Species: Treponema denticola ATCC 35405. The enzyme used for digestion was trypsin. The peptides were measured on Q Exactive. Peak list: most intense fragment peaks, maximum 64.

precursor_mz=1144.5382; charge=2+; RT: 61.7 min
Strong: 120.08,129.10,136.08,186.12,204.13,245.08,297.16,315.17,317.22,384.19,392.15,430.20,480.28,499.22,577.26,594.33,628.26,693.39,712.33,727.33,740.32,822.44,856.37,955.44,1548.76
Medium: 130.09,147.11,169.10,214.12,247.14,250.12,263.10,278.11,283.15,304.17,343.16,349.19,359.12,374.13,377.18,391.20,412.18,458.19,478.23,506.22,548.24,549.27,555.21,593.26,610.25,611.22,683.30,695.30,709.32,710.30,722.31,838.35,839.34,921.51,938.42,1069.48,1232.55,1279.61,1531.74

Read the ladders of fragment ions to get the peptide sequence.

The precursor appears at m/z 1144.5382 with charge 2+; its neutral mass is 2287.062 Da.

y series | from C-terminus | start H2O + H+ (19.018):
y1 147.11: +128.09 = K
y2 204.13: +57.02 = G
y3 317.22: +113.09 = L/I
y4 480.28: +163.06 = Y
y5 594.33: +114.05 = N
y6 693.39: +99.06 = V
y7 822.44: +129.05 = E
y8 921.51: +99.07 = V
y? 1279.61: +358.10 = residues not identified by this step
y? 1548.76: +269.15 = residues not identified by this step
Taking the last y ion from MH+ leaves 739.31 = residues not identified by this step

b series read N-terminus first; origin at a proton (1.007):
b2 186.12: +185.11 = possibly G + K
b3 315.17: +129.05 = E
b4 430.20: +115.03 = D
b5 577.26: +147.06 = F
b6 740.32: +163.06 = Y
b8 938.42: +198.10 = possibly P + T

Joining the ladders at b 938.42 and y 1279.61: 71.05 = A

These singly charged ions give only part of the sequence: <gap 185.11>EDFY<gap 198.10>A<gap 358.10>VEVNYLGK. L = Leu or Ile.

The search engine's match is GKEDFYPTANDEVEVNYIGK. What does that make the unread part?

185.11 Da is GK, whose residues add up to 185.116.
198.10 Da is PT, whose residues add up to 198.100.
358.10 Da is NDE, whose residues add up to 358.112.
Peptide mass: 2287.064 Da (calculated).

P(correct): 0.99
Fragment annotation: y1 = 147.11, y2 = 204.13, y3 = 317.22, y4 = 480.28, y5 = 594.33, y6 = 693.39, y7 = 822.44, y8 = 921.51, y11 = 1279.61, y14 = 1548.76, b2 = 186.12, b3 = 315.17, b4 = 430.20, b5 = 577.26, b6 = 740.32, b8 = 938.42, y1-H2O = 129.10, y1-NH3 = 130.09, y14-NH3 = 1531.74, b2-NH3 = 169.10, b3-H2O = 297.16, b4-H2O = 412.18, b6-H2O = 722.31, a5 = 549.27, a6 = 712.33, internal VN = 214.12, internal ED = 245.08, internal NY-CO = 250.12, internal DF = 263.10, internal NY = 278.11, internal EVN = 343.16, internal NDE = 359.12, internal EDF-H2O = 374.13, internal VNY = 377.18, internal PTAN = 384.19, internal NYI = 391.20, internal EDF = 392.15, internal NDEV = 458.19, internal PTAND = 499.22, internal EVNY = 506.22, internal EDFY = 555.21, internal PTANDE = 628.26, immonium F = 120.08, immonium Y = 136.08